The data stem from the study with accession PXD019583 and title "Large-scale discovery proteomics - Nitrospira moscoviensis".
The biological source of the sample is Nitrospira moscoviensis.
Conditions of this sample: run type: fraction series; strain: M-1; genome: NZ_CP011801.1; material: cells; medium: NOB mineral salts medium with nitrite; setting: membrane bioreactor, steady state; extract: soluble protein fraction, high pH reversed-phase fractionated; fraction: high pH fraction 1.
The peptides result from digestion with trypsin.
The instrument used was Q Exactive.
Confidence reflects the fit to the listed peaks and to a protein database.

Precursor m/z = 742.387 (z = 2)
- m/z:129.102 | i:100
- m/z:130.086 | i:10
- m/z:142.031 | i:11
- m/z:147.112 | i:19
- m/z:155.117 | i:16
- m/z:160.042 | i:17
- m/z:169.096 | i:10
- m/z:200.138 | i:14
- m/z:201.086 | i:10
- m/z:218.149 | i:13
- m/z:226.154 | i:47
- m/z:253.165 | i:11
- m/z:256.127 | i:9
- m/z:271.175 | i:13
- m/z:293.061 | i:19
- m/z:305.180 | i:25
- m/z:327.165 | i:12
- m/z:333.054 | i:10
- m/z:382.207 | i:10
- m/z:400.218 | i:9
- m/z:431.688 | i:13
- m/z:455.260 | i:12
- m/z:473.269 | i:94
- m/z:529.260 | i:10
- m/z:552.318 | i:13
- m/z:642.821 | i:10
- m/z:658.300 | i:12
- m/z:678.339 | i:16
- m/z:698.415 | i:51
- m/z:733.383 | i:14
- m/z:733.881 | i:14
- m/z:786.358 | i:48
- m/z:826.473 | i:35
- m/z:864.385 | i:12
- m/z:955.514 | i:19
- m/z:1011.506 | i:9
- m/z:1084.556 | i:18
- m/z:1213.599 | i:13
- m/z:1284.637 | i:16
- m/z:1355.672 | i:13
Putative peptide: KAAEEEGAPKPASAK
Match confidence: 99%
Modified residues: none | Molecular formula: C63H106N18O23 | Intensity explained: 87% | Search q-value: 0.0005 | Protein: Uncharacterized protein (NITMOv2_1336, A0A0K2GA63) | Protein positions: 76-90 | Observed mass: 1482.759 Da | Order not fixed by the main ion series: G7-A8, P9-K10, P11-A12
Fragment ions: y1 147.112, y2 218.149, y3 305.180, y5 473.269, y7 698.415, y9 826.473, y10 955.514, y11 1084.556, y12 1213.599, y13 1284.637, y13 2+ 642.821, y14 1355.672, y14 2+ 678.339, b2 200.138, b3 271.175, b4 400.218, b5 529.260, b6 658.300, b8 786.358, b10 1011.506, y1-H2O 129.102, y1-NH3 130.086, y5-H2O 455.260, b3-H2O 253.165, b4-H2O 382.207, prec-H2O 2+ 733.383, prec-NH3 2+ 733.881, internal AP 169.096, internal AE 201.086, internal PK 226.154, internal PAS 256.127, internal PASA 327.165